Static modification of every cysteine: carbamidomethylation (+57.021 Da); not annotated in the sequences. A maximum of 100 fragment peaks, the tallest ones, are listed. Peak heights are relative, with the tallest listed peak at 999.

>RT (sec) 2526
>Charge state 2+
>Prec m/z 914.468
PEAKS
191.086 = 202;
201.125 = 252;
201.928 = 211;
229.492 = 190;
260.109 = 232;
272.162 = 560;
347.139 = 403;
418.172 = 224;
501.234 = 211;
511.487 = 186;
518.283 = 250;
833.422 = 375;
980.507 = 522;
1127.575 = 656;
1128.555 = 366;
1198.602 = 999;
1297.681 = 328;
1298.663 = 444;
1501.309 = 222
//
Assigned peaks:
m/z 201.125: int. SL
m/z 260.109: int. MQ
m/z 272.162: b3
m/z 347.139: int. SMQ
m/z 518.283: y4
m/z 833.422: y7
m/z 980.507: y8
m/z 1127.575: y9
m/z 1198.602: y10
m/z 1297.681: y11
Likeliest peptide: LASMQVAFFSLDEEIK, probability 0.90
Molecular formula: C83H130N18O26S
Calculated mass: 1826.9124 Da
Explained intensity: 67%
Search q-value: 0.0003
Measured neutral mass: 1826.921 Da
Order not shown by the fragments: L1-S3, M4-Q5, S10-D12, E13-K16

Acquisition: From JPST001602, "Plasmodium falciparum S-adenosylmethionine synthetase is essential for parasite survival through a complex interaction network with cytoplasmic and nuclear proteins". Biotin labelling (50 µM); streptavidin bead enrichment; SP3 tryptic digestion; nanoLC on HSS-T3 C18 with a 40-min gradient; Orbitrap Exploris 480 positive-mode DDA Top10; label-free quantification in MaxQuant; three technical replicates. Conditions of this sample: organism: Plasmodium falciparum; strain: NF54; extract: streptavidin pull-down of biotinylated proteins; method: nanoLC-MS/MS Orbitrap Exploris 480 DDA positive mode. Digested with trypsin. Peptide fragmentation: HCD.